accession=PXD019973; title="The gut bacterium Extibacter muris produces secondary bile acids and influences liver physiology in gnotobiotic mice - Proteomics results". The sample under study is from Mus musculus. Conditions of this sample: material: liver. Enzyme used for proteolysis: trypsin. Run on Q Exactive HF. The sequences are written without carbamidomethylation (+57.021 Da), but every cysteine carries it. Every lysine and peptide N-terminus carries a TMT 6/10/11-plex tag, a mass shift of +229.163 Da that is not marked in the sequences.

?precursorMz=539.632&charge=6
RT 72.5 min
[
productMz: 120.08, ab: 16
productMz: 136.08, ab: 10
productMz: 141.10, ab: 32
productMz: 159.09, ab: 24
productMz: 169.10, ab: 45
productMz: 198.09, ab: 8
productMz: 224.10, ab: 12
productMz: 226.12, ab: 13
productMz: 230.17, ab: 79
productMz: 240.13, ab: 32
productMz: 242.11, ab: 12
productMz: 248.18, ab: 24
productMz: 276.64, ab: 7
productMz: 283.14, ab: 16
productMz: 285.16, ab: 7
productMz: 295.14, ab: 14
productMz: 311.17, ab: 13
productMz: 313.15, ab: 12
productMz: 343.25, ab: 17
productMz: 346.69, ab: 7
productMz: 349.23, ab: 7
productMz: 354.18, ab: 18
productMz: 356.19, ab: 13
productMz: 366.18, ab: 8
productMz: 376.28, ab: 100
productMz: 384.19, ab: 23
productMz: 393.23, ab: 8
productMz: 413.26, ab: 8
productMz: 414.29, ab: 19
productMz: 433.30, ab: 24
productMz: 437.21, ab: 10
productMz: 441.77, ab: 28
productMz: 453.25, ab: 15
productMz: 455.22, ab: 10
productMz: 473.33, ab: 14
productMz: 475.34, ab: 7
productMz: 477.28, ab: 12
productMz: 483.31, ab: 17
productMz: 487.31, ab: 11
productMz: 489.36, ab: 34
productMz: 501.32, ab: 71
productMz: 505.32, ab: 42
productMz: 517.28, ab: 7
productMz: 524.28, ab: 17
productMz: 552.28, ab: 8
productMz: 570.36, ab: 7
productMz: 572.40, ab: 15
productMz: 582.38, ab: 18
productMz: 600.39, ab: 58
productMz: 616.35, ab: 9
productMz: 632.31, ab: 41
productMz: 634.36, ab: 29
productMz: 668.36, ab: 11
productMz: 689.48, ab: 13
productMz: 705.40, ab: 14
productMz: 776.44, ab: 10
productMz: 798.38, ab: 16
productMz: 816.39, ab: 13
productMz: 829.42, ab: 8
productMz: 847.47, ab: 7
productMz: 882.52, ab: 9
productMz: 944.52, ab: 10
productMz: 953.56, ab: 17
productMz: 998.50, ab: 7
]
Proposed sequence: LASVPAGGAVAVSAAPGSAAPAAGSAPAAAEEK
ID confidence: 90%
Mods: only the fixed ones
Monoisotopic mass: 3231.7505 Da
Explained intensity: 60%
Bond coverage: 13 of 32
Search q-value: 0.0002
Neutral mass: 3231.748 Da
Marked peaks: y1 at 376.28, y2 at 505.32, y3 at 634.36, y4 at 705.40, y5 at 776.44, y6 at 847.47, y7 at 944.52, b1 at 343.25, b2 at 414.29, b3 at 501.32, b4 at 600.39, b8 at 882.52, b9 at 953.56, y2-H2O at 487.31, y3-H2O at 616.35, b3-H2O at 483.31, b4-H2O at 582.38, a3 at 473.33, a4 at 572.40, PGS-H2O internal at 224.10, PAG internal at 226.12, AAP internal at 240.13, PGS internal at 242.11, PAGG internal at 283.14, GGAV internal at 285.16, AAPA internal at 311.17, APGS internal at 313.15, PAGGA internal at 354.18, PGSAA internal at 384.19, PAGGAV internal at 453.25, PAAGSA internal at 455.22, tag ion at 230.17